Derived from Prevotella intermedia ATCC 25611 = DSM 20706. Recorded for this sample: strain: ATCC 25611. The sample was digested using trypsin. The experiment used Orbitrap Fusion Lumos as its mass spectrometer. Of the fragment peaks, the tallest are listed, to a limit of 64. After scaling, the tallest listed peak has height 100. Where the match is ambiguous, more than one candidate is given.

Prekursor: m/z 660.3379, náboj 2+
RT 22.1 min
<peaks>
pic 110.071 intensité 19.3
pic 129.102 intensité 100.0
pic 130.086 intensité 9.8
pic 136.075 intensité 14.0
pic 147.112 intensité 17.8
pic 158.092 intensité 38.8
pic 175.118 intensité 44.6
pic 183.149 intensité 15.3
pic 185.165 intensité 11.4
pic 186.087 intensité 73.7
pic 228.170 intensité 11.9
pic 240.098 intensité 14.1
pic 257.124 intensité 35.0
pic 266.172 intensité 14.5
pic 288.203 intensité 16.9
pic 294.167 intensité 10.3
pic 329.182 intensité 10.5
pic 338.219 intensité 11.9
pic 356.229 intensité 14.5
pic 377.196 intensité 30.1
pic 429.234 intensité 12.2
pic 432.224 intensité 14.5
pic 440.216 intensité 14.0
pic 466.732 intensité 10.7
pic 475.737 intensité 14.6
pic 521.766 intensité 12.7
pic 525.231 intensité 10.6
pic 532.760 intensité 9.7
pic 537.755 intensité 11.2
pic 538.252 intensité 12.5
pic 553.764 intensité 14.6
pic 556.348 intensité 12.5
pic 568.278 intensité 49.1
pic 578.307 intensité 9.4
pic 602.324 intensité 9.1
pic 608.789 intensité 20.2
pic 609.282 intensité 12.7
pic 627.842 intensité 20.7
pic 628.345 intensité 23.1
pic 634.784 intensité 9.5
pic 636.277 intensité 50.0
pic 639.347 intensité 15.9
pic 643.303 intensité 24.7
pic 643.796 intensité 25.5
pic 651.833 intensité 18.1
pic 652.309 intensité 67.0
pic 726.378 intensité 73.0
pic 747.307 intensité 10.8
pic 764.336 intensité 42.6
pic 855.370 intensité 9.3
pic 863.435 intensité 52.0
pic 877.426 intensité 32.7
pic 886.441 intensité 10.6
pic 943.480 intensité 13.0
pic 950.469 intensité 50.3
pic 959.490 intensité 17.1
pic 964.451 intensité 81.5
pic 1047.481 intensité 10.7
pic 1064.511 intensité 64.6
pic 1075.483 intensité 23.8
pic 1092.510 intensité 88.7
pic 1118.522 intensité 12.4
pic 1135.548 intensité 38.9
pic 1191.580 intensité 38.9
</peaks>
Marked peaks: y1 +R 175.118, y3 +MA 377.196, y6 +GSD 636.277, y7 +Q 764.336, y8 +L 877.426, y9 +S 964.451, y10 +Q 1092.510, y11 +V 1191.580, b2 +KV 228.170, b3 +Q 356.229, b5 +SL 556.348, b9 943.480, y1-NH3 158.092, y7-NH3 747.307, y10-NH3 1075.483, y10-H2O²⁺ 537.755, b3-H2O 338.219, prec-NH3²⁺ 651.833, int. QSL 329.182, y10-H2O²⁺ isotope 538.252
Top hit: KVQSLQGSDMAR, 99%
Modified residues: none; Chemical formula: C53H94N18O19S; Intensity explained: 35%; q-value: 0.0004; Peptide ends: one end was not made by the enzyme